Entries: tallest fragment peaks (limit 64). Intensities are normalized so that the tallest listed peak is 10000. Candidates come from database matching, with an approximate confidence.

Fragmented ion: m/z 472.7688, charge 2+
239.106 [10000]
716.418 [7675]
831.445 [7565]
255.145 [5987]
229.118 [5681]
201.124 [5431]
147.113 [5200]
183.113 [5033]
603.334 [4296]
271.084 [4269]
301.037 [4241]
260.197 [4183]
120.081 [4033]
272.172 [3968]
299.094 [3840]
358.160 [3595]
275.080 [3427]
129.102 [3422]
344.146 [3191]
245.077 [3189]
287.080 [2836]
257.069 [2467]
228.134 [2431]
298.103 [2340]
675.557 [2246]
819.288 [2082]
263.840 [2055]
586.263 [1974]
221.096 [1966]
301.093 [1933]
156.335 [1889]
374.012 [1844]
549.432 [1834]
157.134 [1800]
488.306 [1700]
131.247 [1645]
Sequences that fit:
  LDLDEVIK (confidence 99%)
Modifications: none | Calculated monoisotopic mass: 943.5226 Da | Matched intensity: 40% | Source protein: Aldehyde dehydrogenase X, mitochondrial (ALDH1B1, P30837) | Residues: 137-144 | Species: Homo sapiens | Order taken from the database: E5-V6
Marked peaks:
239.106 [10000] unknown
716.418 [7675] y6
831.445 [7565] y7
255.145 [5987] unknown
229.118 [5681] b2
201.124 [5431] a2
147.113 [5200] y1
183.113 [5033] unknown
603.334 [4296] y5
271.084 [4269] unknown
301.037 [4241] unknown
260.197 [4183] y2
120.081 [4033] unknown
272.172 [3968] unknown
299.094 [3840] unknown
358.160 [3595] int LDE
275.080 [3427] unknown
129.102 [3422] y1-H2O
344.146 [3191] int DLD
245.077 [3189] unknown
287.080 [2836] unknown
257.069 [2467] unknown
228.134 [2431] unknown
298.103 [2340] unknown
675.557 [2246] unknown
819.288 [2082] unknown
263.840 [2055] unknown
586.263 [1974] unknown
221.096 [1966] unknown
301.093 [1933] unknown
156.335 [1889] unknown
374.012 [1844] unknown
549.432 [1834] unknown
157.134 [1800] unknown
488.306 [1700] y4
131.247 [1645] unknown

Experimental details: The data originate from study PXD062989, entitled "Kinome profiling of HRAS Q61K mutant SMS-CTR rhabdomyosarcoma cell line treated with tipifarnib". Sample species: Homo sapiens. Protease: trypsin. Instrument and fragmentation method: Q Exactive HF, HCD.